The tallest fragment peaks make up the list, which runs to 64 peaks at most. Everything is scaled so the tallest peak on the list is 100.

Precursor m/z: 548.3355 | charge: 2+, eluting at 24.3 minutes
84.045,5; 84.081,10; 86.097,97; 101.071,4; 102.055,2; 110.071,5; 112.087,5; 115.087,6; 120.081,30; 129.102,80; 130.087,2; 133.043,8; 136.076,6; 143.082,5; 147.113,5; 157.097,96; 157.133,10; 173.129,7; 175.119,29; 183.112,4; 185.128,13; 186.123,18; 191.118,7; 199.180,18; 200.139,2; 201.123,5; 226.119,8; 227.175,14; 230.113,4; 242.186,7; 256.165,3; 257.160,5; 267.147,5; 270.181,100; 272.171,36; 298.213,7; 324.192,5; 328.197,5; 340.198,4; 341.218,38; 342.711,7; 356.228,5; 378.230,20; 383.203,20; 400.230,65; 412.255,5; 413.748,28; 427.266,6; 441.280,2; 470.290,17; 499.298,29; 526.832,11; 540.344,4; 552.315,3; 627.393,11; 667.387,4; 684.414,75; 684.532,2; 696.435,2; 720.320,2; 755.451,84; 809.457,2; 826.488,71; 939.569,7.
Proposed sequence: [+43.0058]-LLAAGKVPQR
How sure: 0.99
Mods: carbamylation on the N-terminus; Calculated monoisotopic mass: 1094.6560 Da; Share of listed intensity explained: 83%; Cleavages seen: 8 of 9; Taxon: Homo sapiens; Order taken from the database: P8-Q9
Peak labels: {"b2": 270.181, "immonium L/I": 86.097, "b1": 157.097, "y7": 755.451, "a1": 129.102, "y6": 684.414, "y8": 826.488, "y3": 400.230, "b3": 341.218, "y1": 175.119, "y4": 499.298, "y8²⁺": 413.748, "y7²⁺": 378.230, "y3-NH3": 383.203, "int. GK": 186.123, "y9²⁺": 470.290, "int. LA": 185.128, "y5": 627.393, "immonium K-NH3": 84.081, "int. LA-CO": 157.133, "int. PQ": 226.119, "a2": 242.186, "y6²⁺": 342.711, "y9": 939.569, "int. AA-CO": 115.087, "int. AA": 143.082, "int. AGK": 257.160, "int. AGKV": 356.228, "immonium R-NH3": 112.087, "b4": 412.255, "immonium Q-NH3": 84.045, "int. AAGK": 328.197, "immonium Q": 101.071, "y6-NH3": 667.387, "int. LAA": 256.165, "b7": 696.435, "y8-NH3": 809.457}

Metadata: Taxon: Homo sapiens. Experimental condition: material: lung tissue; clinical group: lung squamous cell carcinoma tumor; method: label-free LC-MS/MS, Q Exactive, basic reversed-phase fractionation; fraction: bRPLC fraction 09. The digesting enzyme was trypsin. Acquired with HCD fragmentation.